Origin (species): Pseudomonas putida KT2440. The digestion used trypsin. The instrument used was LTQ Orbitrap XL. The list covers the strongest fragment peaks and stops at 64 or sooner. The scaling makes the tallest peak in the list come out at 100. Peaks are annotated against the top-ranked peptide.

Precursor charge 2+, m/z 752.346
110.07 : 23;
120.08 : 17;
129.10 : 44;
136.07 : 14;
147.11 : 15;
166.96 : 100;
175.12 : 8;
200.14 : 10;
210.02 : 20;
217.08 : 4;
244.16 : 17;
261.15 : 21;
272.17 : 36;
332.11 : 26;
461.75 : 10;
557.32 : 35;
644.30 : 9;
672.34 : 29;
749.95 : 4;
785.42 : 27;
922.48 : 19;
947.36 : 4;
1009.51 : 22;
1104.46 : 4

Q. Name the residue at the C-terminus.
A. Arginine, symbol R.

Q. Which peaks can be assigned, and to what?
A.
175.12  y1+ +R
272.17  y2+ +P
557.32  y4+ +WV
672.34  y5+ +D
785.42  y6+ +L
922.48  y7+ +H
461.75  y7++
1009.51  y8+ +S
644.30  y10++ +DY
217.08  b2+ +SE
332.11  b3+ +D
947.36  b8+
110.07  imm H
136.07  imm Y

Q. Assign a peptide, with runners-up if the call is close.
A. SEDYSHLDWVPR
Posterior probability: 0.99
Other contenders: none in contention